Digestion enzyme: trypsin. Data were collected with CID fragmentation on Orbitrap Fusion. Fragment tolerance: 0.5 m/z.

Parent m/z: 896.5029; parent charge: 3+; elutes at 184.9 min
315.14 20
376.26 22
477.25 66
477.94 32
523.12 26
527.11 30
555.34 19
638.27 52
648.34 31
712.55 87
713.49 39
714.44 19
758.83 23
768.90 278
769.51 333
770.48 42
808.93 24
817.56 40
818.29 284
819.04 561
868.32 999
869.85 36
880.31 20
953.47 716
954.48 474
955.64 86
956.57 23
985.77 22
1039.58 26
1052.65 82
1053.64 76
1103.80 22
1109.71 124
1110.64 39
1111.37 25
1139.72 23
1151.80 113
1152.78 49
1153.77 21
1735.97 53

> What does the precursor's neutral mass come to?
2686.487 Da, which is the difference m/z − 1.00728 multiplied by 3.

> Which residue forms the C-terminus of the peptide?
K, that is, lysine.

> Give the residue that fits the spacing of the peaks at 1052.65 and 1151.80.
The match is valine (V): gap 99.15, residue mass 99.07.

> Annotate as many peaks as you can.
376.26 [y1 +K[TMT6plex]]; 769.51 [y4 +MDF]; 953.47 [y6 +PS]; 477.25 [y6 2+]; 1052.65 [y7 +V]; 527.11 [y7 2+]; 1151.80 [y8 +V]; 1109.71 [b8]; 648.34 [b9 2+ +W]; 712.55 [b10 2+ +Q]; 768.90 [b11 2+ +I]; 818.29 [b12 2+ +V]; 868.32 [b13 2+ +V]; 770.48 [y4 13C]; 954.48 [y6 13C]; 1110.64 [b8 13C]; 1152.78 [y8 13C]

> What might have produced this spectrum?
  [TMT6plex]-LQELPDLAWQIVVPSMDFK[TMT6plex] - 99%

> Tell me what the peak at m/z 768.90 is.
Peak m/z 768.90 -> b11 2+: the first 11 residues (LQELPDLAWQI), charge 2+.

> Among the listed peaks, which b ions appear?
b8, b9, b10, b11, b12 and b13.